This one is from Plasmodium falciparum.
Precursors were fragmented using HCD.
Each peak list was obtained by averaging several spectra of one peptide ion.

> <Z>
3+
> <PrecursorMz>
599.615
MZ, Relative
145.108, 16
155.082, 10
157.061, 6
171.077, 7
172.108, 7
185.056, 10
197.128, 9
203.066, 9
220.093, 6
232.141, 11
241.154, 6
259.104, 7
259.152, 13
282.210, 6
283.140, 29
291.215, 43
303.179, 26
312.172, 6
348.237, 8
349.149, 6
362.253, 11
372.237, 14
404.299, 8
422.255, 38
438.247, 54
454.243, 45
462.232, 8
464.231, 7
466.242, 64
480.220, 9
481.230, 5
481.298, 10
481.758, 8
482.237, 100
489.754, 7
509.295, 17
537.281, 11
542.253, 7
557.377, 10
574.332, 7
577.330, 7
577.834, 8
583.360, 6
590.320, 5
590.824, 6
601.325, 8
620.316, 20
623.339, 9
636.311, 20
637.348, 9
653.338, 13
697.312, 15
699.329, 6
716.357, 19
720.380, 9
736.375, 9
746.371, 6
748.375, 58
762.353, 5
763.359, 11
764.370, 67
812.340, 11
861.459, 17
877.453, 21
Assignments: y1 (291.215), y2 (422.255), y3 (537.281), y4 (697.312), y5 (812.340), b1 (259.152), b2 (372.237), b3 (509.295), b4 (623.339), b4^2 (312.172), b8-NH3^2 (542.253), a3 (481.298), internal IHNT (466.242), whole tag (145.108)
Call: (+144.10)-NIHNTNFDC(+57.02)DMK(+144.10)
Est. probability: 0.99
Modifications: an iTRAQ 4-plex tag on the N-terminus, carbamidomethylation on C9 and an iTRAQ 4-plex tag on K12; Molecular formula: C69[13C]6H117N21[15N]2O24S2; Monoisotopic mass: 1795.8225 Da; Explained intensity: 26%; Order not shown by the fragments: T5-F7